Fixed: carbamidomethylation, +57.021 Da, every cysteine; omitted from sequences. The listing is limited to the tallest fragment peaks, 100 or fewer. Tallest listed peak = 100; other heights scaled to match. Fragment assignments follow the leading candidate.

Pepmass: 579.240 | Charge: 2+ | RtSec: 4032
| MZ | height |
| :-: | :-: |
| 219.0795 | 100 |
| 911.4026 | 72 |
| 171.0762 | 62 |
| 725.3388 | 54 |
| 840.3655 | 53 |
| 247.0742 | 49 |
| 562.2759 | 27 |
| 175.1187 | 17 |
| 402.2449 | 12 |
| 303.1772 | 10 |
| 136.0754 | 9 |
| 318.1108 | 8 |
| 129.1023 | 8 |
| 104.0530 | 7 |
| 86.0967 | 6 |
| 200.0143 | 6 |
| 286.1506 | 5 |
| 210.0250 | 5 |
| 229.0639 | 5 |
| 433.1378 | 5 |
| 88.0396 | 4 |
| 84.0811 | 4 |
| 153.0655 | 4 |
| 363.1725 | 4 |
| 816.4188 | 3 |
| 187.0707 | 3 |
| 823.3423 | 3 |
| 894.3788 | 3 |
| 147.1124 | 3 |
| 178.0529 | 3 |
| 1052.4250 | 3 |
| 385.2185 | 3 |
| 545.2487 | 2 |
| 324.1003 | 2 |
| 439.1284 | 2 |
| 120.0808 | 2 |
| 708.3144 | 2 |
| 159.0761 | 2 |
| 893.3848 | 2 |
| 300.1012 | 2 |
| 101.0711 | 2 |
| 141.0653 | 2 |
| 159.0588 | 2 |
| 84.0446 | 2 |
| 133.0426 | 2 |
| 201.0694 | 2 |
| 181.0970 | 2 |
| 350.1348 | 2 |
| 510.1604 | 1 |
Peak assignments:
84.0446,imm Q-NH3
88.0396,a1+
101.0711,imm Q
104.0530,imm M
133.0426,imm C(cam)
136.0754,imm Y
159.0761,internal AD-CO
175.1187,y1+
187.0707,internal AD
219.0795,a2+
229.0639,b2-H2O+
247.0742,b2+
286.1506,y2-NH3+
300.1012,b3-H2O+
303.1772,y2+
318.1108,b3+
324.1003,internal YC
350.1348,internal ADY
363.1725,y5++
385.2185,y3-NH3+
402.2449,y3+
433.1378,b4+
439.1284,internal DYC
545.2487,y4-NH3+
562.2759,y4+
708.3144,y5-NH3+
725.3388,y5+
823.3423,y6-NH3+
840.3655,y6+
893.3848,y7-H2O+
894.3788,y7-NH3+
911.4026,y7+
Match: DMADYCVQR
Confidence: firm
PTMs: only the fixed ones
Monoisotopic mass: 1156.4641 Da
Backbone bonds with an ion: 7 of 8
From protein: Spectrin alpha chain (alpha-Spec, P13395)
Location: 2378-2386
Protein's organism: Drosophila melanogaster
Order taken from the database: D1-M2

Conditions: The sample was obtained from Drosophila melanogaster. The digest was prepared with trypsin. Note that the instrument was Q Exactive.